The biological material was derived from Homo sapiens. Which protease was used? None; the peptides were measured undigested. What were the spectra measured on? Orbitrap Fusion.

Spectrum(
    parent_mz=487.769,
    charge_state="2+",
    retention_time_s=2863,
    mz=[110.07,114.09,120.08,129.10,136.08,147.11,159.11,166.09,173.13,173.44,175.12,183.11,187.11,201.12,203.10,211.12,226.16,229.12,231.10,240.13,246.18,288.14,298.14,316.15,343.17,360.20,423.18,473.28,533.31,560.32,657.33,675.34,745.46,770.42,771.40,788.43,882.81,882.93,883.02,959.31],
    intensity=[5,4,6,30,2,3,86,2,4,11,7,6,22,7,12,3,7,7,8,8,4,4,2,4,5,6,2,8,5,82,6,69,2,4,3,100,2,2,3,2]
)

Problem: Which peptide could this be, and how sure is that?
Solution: SVLDSLNAR (confident, 99%)

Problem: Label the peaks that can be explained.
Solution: 788.43 (y7) | 159.11 (a2) | 560.32 (y5) | 675.34 (y6) | 187.11 (b2) | 473.28 (y4) | 201.12 (internal-SL) | 229.12 (internal-LD) | 175.12 (y1) | 657.33 (y6-H2O) | 360.20 (y3) | 183.11 (internal-SL-H2O) | 343.17 (y3-NH3) | 173.13 (internal-SL-CO) | 316.15 (internal-LDS) | 770.42 (y7-H2O) | 771.40 (y7-NH3) | 298.14 (internal-LDS-H2O)

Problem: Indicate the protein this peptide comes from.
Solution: AP-3 complex subunit delta-1 (AP3D1, O14617), residues 967 to 975.

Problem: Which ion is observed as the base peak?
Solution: You are looking at y7 at m/z 788.43, which corresponds to the last 7 residues (LDSLNAR), charge 1+.